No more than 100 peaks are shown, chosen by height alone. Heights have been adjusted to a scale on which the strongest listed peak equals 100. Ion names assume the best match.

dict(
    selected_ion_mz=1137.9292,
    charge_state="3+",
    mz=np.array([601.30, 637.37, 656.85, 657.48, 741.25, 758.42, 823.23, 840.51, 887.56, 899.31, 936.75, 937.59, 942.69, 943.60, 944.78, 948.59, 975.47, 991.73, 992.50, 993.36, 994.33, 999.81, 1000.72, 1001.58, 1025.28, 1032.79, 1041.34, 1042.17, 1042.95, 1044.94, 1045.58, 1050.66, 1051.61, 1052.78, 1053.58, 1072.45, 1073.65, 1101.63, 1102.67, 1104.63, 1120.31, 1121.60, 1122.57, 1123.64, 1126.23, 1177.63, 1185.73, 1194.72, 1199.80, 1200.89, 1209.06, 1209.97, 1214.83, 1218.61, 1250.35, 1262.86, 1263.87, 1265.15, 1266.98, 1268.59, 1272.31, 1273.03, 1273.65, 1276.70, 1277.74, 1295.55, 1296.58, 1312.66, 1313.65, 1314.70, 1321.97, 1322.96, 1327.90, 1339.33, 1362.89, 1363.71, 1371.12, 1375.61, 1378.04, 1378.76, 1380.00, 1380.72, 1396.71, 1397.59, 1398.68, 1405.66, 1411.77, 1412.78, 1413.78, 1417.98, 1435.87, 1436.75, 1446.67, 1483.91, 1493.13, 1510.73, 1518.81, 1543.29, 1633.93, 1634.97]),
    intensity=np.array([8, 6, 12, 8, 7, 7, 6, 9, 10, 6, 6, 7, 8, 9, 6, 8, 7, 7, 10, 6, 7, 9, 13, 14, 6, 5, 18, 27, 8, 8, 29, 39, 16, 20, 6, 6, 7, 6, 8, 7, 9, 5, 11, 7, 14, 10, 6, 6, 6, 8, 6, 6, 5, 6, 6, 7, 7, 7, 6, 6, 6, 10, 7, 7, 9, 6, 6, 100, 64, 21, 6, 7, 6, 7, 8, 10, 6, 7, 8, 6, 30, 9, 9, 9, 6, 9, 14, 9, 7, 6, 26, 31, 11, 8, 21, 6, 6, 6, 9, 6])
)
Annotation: b6-NH3 637.37, y12++ 656.85, y7 758.42, y8 887.56, y18++ 999.81, y9 1000.72, b18++ 1050.66, y10 1101.63, y21++ 1194.72, y12 1312.66, y12 M+1 1313.65, y24++ 1380.00, b12-H2O 1396.71, b12-H2O M+1 1397.59, y13 1411.77, y13 M+1 1412.78, y26++ 1493.13
Sequence: QAEVLLNQQENFLSKEEVPNTLEAAENLIK
Certainty: very high, 99%
Other candidates: nothing close
Modifications: none; Molecular formula: C149H243N39O52; Theoretical neutral mass: 3410.7569 Da; Precursor mass error: +2.6 ppm; Intensity explained: 33%; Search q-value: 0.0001; Precursor neutral mass: 3410.766 Da; Order taken from the database: Q1-V4, N7-Q9, E10-F12, L13-E17, P19-N20, A24-K30

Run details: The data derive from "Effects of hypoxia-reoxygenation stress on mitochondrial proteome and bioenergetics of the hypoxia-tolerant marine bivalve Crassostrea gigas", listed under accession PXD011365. The sample was sourced from Magallana gigas. The sample: material: gill mitochondria; extract: phosphoprotein-enriched mitochondrial proteins. The sample was digested using trypsin. Fragments were measured at unit resolution, so match them within 0.5 m/z.